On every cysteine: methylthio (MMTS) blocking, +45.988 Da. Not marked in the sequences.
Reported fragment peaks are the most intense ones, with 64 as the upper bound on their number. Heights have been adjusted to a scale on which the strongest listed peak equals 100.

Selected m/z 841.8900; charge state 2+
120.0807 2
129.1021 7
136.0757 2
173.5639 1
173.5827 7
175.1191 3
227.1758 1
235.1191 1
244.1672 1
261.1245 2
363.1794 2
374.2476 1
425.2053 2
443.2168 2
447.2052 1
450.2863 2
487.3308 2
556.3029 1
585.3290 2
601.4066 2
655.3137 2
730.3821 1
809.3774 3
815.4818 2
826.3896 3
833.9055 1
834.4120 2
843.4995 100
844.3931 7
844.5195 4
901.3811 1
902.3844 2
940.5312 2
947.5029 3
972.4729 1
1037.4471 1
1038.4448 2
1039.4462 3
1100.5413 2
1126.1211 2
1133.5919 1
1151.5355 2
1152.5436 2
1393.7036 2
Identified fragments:
| m/z | ion |
|---|---|
| 175.1191 | y1 |
| 450.2863 | y3 |
| 1037.4471 | y8 |
| 244.1672 | a3 |
| 120.0807 | immonium F |
Putative peptide: GTINFLHADCDKFR
Certainty: 0.60
Alternatives: something unlisted [0.40]

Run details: Taxon: Mus musculus. The sample: material: lacrimal gland; strain: BALB/c; health: healthy control; time: 38 weeks of age; extract: urea lysate, S-Trap tryptic digest. Enzyme used for proteolysis: trypsin. Fragmentation: HCD; instrument: Orbitrap Fusion ETD.